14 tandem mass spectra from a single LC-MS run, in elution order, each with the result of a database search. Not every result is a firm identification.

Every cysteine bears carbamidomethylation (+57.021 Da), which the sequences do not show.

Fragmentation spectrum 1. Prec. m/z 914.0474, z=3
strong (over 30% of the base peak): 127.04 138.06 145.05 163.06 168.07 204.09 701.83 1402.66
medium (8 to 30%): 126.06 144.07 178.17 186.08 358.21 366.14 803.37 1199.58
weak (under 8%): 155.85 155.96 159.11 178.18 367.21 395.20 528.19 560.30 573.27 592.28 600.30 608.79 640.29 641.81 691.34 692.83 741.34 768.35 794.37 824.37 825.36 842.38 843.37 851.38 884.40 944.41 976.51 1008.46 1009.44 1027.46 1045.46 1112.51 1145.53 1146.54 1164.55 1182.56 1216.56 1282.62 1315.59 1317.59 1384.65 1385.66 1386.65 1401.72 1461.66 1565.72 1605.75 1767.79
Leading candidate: SVAHN[Glycan:HexNAc2Hex7]MTTPNK - highly likely, 90%
Ions assigned:
  358.21 y3
  560.30 y5
  691.34 y6
  395.20 b4
  640.29 b6
  741.34 b7
  842.38 b8
  824.37 b8-H2O
  825.36 b8-NH3
  159.11 a2
  367.21 a4
  138.06 HexNAc fragment oxonium
  144.07 HexNAc fragment oxonium
  168.07 HexNAc-2H2O oxonium
  186.08 HexNAc-H2O oxonium
  204.09 HexNAc oxonium
  366.14 HexHexNAc oxonium
  528.19 Hex2HexNAc oxonium
  600.30 Y0++
  701.83 Y1++
  803.37 Y2++
  884.40 Y3++
  1199.58 Y0
  1402.66 Y1
  1605.75 Y2
  1767.79 Y3

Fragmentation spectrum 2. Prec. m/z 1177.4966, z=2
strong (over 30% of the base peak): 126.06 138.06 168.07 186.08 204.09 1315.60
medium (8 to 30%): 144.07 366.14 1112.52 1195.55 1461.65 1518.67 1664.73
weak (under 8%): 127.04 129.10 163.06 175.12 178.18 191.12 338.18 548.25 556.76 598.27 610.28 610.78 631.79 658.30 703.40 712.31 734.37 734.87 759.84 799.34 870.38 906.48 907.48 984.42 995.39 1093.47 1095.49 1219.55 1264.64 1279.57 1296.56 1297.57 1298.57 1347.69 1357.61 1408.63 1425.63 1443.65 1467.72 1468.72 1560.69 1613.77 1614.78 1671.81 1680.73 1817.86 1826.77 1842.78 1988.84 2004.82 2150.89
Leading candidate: KN[Glycan:HexNAc3Hex3Fuc1]ASNMEYR - highly likely, 90%
Ions assigned:
  175.12 y1
  338.18 y2
  598.27 y4
  712.31 y5
  799.34 y6
  870.38 y7
  984.42 y8
  138.06 HexNAc fragment oxonium
  144.07 HexNAc fragment oxonium
  168.07 HexNAc-2H2O oxonium
  186.08 HexNAc-H2O oxonium
  204.09 HexNAc oxonium
  366.14 HexHexNAc oxonium
  556.76 Y0++
  658.30 Y1++
  759.84 Y2++
  1112.52 Y0
  1315.60 Y1
  1461.65 Y1+Fuc
  1518.67 Y2
  1664.73 Y2+Fuc
  1680.73 Y3
  1842.78 Y4
  2004.82 Y5

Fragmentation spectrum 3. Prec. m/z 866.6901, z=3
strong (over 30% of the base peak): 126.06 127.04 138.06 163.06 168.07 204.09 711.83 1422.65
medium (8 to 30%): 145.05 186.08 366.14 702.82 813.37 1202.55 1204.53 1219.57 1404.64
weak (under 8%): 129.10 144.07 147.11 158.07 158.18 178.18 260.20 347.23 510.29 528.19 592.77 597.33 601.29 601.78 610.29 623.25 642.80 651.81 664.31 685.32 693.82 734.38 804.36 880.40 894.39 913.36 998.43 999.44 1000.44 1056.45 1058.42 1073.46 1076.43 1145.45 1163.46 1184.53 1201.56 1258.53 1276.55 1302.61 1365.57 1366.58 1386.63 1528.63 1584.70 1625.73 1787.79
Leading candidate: ENQN[Glycan:HexNAc2Hex6]HSYSLK - highly likely, 90%
Ions assigned:
  147.11 y1
  260.20 y2
  347.23 y3
  510.29 y4
  597.33 y5
  734.38 y6
  623.25 b5
  1073.46 b9
  129.10 y1-H2O
  1056.45 b9-NH3
  138.06 HexNAc fragment oxonium
  144.07 HexNAc fragment oxonium
  168.07 HexNAc-2H2O oxonium
  186.08 HexNAc-H2O oxonium
  204.09 HexNAc oxonium
  366.14 HexHexNAc oxonium
  528.19 Hex2HexNAc oxonium
  610.29 Y0++
  711.83 Y1++
  813.37 Y2++
  894.39 Y3++
  1219.57 Y0
  1422.65 Y1
  1625.73 Y2
  1787.79 Y3

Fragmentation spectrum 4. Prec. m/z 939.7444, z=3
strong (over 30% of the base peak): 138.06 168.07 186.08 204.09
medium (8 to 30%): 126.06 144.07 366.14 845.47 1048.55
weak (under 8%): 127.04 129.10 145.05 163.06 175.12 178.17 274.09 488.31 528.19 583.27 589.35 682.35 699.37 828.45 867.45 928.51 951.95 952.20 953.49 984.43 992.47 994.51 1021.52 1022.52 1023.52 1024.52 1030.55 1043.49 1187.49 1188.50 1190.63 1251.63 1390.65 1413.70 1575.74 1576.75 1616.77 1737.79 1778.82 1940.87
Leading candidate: ANATIEVK carrying about 1972 Da of N-glycan of unsettled composition - highly likely, 90%
Ions assigned:
  488.31 y4
  589.35 y5
  699.37 b7
  129.10 y1-H2O
  583.27 b6-NH3
  682.35 b7-NH3
  138.06 HexNAc fragment oxonium
  144.07 HexNAc fragment oxonium
  168.07 HexNAc-2H2O oxonium
  186.08 HexNAc-H2O oxonium
  204.09 HexNAc oxonium
  366.14 HexHexNAc oxonium
  528.19 Hex2HexNAc oxonium
  845.47 Y0
  1048.55 Y1
  1251.63 Y2
  1413.70 Y3
  1575.74 Y4
  1737.79 Y5
  1576.75 Y4 13C

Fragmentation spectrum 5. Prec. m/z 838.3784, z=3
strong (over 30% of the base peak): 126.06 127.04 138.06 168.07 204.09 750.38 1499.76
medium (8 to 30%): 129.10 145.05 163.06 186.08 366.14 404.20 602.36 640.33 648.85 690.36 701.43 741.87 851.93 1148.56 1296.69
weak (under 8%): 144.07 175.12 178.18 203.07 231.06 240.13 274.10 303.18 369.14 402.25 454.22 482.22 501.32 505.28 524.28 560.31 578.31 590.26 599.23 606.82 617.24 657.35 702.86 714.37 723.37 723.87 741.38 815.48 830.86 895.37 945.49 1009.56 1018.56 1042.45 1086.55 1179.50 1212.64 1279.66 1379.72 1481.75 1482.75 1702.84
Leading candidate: WTGHN[Glycan:HexNAc2Hex5]VTVVQR - highly likely, 90%
Ions assigned:
  175.12 y1
  303.18 y2
  402.25 y3
  501.32 y4
  602.36 y5
  701.43 y6
  815.48 y7
  1009.56 y9
  505.28 y9++
  482.22 b4
  454.22 a4
  138.06 HexNAc fragment oxonium
  144.07 HexNAc fragment oxonium
  168.07 HexNAc-2H2O oxonium
  186.08 HexNAc-H2O oxonium
  204.09 HexNAc oxonium
  366.14 HexHexNAc oxonium
  648.85 Y0++
  750.38 Y1++
  851.93 Y2++
  1296.69 Y0
  1499.76 Y1
  1702.84 Y2

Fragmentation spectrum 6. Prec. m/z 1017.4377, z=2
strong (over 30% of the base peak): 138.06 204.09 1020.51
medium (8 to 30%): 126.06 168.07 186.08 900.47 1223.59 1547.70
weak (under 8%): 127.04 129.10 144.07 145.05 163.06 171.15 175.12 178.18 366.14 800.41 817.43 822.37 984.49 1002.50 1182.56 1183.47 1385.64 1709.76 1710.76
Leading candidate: unknown

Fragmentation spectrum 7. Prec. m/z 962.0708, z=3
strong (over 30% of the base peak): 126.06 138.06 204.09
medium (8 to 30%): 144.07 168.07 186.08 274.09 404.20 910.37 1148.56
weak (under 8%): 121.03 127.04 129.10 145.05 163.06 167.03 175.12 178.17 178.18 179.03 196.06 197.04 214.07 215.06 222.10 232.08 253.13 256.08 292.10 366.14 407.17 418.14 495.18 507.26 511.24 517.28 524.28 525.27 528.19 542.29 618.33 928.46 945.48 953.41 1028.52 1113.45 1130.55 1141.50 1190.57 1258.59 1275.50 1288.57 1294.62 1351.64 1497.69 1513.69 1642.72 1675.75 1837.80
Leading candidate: GGN[Glycan:HexNAc5Hex3Fuc1NeuAc1]VTLPCK - highly likely, 90%
Ions assigned:
  404.20 y3
  517.28 y4
  618.33 y5
  542.29 b6
  129.10 y1-H2O
  524.28 b6-H2O
  525.27 b6-NH3
  138.06 HexNAc fragment oxonium
  144.07 HexNAc fragment oxonium
  168.07 HexNAc-2H2O oxonium
  186.08 HexNAc-H2O oxonium
  204.09 HexNAc oxonium
  274.09 NeuAc-H2O oxonium
  292.10 NeuAc oxonium
  366.14 HexHexNAc oxonium
  528.19 Hex2HexNAc oxonium
  945.48 Y0
  1148.56 Y1
  1294.62 Y1+Fuc
  1351.64 Y2
  1497.69 Y2+Fuc
  1513.69 Y3
  1675.75 Y4
  1837.80 Y5

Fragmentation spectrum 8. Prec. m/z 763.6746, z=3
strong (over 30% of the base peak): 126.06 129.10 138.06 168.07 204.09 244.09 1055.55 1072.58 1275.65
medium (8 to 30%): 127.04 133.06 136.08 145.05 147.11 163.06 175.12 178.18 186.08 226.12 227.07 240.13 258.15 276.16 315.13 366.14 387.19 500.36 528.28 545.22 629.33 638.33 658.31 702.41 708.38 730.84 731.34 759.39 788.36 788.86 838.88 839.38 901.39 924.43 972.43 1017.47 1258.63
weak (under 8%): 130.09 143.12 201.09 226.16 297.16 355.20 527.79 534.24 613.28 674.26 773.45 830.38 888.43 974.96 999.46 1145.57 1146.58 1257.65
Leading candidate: QGN[Glycan:HexNAc2Hex5]ASDVILR - highly likely, 90%
Ions assigned:
  175.12 y1
  500.36 y4
  702.41 y6
  773.45 y7
  138.06 HexNAc fragment oxonium
  168.07 HexNAc-2H2O oxonium
  186.08 HexNAc-H2O oxonium
  204.09 HexNAc oxonium
  366.14 HexHexNAc oxonium
  638.33 Y1++
  1072.58 Y0
  1275.65 Y1

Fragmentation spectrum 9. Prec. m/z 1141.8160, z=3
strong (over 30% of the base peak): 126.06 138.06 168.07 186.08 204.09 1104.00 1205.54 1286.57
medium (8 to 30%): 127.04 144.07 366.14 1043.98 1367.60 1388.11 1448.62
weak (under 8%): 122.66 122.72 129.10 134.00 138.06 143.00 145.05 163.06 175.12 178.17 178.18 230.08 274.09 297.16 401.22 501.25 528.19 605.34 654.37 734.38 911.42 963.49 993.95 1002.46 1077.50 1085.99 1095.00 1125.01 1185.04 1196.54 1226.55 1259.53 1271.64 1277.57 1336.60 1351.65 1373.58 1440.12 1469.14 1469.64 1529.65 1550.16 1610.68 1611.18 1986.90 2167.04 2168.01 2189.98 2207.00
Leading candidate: GGSLWLN[Glycan:HexNAc3Hex5]CSTNCPRPER - highly likely, 90%
Ions assigned:
  175.12 y1
  401.22 y3
  654.37 y5
  501.25 b5
  911.42 y7-NH3
  1259.53 y10-NH3
  1373.58 y11-NH3
  297.16 b4-H2O
  138.06 HexNAc fragment oxonium
  144.07 HexNAc fragment oxonium
  168.07 HexNAc-2H2O oxonium
  186.08 HexNAc-H2O oxonium
  204.09 HexNAc oxonium
  366.14 HexHexNAc oxonium
  528.19 Hex2HexNAc oxonium
  1002.46 Y0++
  1104.00 Y1++
  1205.54 Y2++
  1286.57 Y3++
  1367.60 Y4++
  1448.62 Y5++
  2207.00 Y1

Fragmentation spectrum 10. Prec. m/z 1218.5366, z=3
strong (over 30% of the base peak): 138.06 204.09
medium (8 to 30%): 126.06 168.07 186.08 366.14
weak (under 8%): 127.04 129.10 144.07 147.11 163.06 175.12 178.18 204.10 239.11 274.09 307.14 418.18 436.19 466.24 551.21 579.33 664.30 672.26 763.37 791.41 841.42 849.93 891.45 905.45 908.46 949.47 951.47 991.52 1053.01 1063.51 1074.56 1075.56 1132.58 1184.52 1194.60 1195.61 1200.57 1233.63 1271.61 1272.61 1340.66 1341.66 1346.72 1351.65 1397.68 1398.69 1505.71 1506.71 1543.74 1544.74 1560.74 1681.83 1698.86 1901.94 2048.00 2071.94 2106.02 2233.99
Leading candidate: THNLTNLNPDLQYR carrying about 1955 Da of N-glycan of unsettled composition - highly likely, 90%
Ions assigned:
  175.12 y1
  579.33 y4
  791.41 y6
  905.45 y7
  1132.58 y9
  1346.72 y11
  239.11 b2
  466.24 b4
  908.46 b8
  1233.63 b11
  138.06 HexNAc fragment oxonium
  144.07 HexNAc fragment oxonium
  168.07 HexNAc-2H2O oxonium
  186.08 HexNAc-H2O oxonium
  204.09 HexNAc oxonium
  274.09 NeuAc-H2O oxonium
  366.14 HexHexNAc oxonium
  849.93 Y0++
  951.47 Y1++
  1053.01 Y2++
  1698.86 Y0
  1901.94 Y1

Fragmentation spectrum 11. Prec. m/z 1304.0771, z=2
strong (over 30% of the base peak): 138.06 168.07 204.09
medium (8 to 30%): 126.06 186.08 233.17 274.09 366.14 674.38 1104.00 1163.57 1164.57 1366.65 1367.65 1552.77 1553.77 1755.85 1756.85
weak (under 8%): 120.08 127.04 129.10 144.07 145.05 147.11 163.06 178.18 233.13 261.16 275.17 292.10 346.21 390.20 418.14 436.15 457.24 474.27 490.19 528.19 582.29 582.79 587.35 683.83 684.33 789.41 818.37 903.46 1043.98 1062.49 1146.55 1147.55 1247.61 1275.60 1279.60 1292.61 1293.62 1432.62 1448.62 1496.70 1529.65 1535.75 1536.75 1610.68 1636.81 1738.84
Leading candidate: FLEPYNDSIQAQK, glycosylated (about 1054 Da of glycan, composition uncertain) - highly likely, 90%
Ions assigned:
  147.11 y1
  275.17 y2
  346.21 y3
  474.27 y4
  587.35 y5
  674.38 y6
  789.41 y7
  903.46 y8
  1163.57 y10
  582.29 y10++
  1292.61 y11
  261.16 b2
  390.20 b3
  129.10 y1-H2O
  457.24 y4-NH3
  1146.55 y10-NH3
  233.17 a2
  138.06 HexNAc fragment oxonium
  144.07 HexNAc fragment oxonium
  168.07 HexNAc-2H2O oxonium
  186.08 HexNAc-H2O oxonium
  204.09 HexNAc oxonium
  366.14 HexHexNAc oxonium
  528.19 Hex2HexNAc oxonium
  1552.77 Y0
  1755.85 Y1
  490.19 int(PYND)
  120.08 F immonium
  582.79 y10++ 13C
  1147.55 y10-NH3 13C
  1164.57 y10 13C
  1293.62 y11 13C

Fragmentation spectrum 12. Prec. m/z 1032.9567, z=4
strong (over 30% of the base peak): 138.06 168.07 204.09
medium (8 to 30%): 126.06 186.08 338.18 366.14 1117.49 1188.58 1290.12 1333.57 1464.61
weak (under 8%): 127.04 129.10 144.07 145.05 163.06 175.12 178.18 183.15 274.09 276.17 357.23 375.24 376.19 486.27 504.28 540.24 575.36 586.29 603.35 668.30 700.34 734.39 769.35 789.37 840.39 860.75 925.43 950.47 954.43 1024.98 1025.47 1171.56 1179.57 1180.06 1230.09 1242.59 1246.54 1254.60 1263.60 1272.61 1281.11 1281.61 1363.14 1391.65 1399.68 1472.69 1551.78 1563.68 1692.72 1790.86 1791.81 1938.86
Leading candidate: HNFRPGTDFVVEYIDSNHTK plus an N-glycan near 1753 Da; its composition is open - highly likely, 90%
Ions assigned:
  586.29 y5
  925.43 b8
  1171.56 b10
  1399.68 b12
  700.34 b12++
  1790.86 b15
  129.10 y1-H2O
  138.06 HexNAc fragment oxonium
  144.07 HexNAc fragment oxonium
  168.07 HexNAc-2H2O oxonium
  186.08 HexNAc-H2O oxonium
  204.09 HexNAc oxonium
  366.14 HexHexNAc oxonium
  1290.12 Y1++
  1363.14 Y1+Fuc++
  1391.65 Y2++
  1472.69 Y3++

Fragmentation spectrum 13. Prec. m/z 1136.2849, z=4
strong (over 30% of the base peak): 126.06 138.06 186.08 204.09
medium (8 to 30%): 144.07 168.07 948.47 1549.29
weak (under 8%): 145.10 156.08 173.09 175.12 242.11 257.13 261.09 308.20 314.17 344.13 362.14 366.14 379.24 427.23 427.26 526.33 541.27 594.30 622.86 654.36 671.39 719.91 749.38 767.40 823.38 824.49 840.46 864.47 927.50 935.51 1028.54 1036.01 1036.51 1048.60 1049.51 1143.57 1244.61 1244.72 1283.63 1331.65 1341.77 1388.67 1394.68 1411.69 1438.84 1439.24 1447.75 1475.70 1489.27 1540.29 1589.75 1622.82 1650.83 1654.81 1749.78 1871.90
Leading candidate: VDVIVANLTVTDKDQPHTPAWNAAYR with an N-glycan of about 1648 Da, composition not settled - highly likely, 90%
Ions assigned:
  175.12 y1
  594.30 y5
  948.47 y8
  1049.51 y9
  1283.63 y11
  1411.69 y12
  1654.81 y14
  1036.01 y18++
  314.17 b3
  427.26 b4
  526.33 b5
  824.49 b8
  138.06 HexNAc fragment oxonium
  144.07 HexNAc fragment oxonium
  168.07 HexNAc-2H2O oxonium
  186.08 HexNAc-H2O oxonium
  204.09 HexNAc oxonium
  366.14 HexHexNAc oxonium
  1447.75 Y0++
  1549.29 Y1++
  1650.83 Y2++
  257.13 int(NAA)
  1036.51 y18++ 13C

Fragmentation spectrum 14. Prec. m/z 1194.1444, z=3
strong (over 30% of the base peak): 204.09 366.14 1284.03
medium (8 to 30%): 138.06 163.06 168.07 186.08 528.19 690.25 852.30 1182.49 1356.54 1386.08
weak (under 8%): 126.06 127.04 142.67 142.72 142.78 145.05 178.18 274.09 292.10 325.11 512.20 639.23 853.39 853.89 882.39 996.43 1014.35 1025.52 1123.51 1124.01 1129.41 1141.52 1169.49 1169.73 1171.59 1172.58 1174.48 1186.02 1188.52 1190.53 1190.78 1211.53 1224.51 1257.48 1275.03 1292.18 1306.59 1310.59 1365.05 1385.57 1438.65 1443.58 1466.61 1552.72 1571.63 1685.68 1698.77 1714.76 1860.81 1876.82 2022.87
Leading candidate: DEGDYFCELQVSGANPM[Oxidation]SSNK, glycosylated (about 1216 Da of glycan, composition uncertain) - highly likely, 90%
Ions assigned:
  1129.41 b9
  1257.48 b10
  1356.54 b11
  1443.58 b12
  1571.63 b14
  1685.68 b15
  138.06 HexNAc fragment oxonium
  168.07 HexNAc-2H2O oxonium
  186.08 HexNAc-H2O oxonium
  204.09 HexNAc oxonium
  366.14 HexHexNAc oxonium
  528.19 Hex2HexNAc oxonium
  1182.49 Y0++
  1284.03 Y1++
  1385.57 Y2++
  1466.61 Y3++
  1386.08 Y2++ 13C

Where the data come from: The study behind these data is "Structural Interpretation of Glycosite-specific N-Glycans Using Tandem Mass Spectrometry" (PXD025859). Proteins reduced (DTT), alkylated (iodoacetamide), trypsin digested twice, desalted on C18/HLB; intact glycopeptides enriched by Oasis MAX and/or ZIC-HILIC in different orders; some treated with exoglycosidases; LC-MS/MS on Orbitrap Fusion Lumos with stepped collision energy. The sample: organism: Mus musculus; material: brain; treatment: untreated; extract: MAX glycopeptide enrichment. The protease used was trypsin. Spectra from Orbitrap Fusion Lumos, fragmentation method HCD.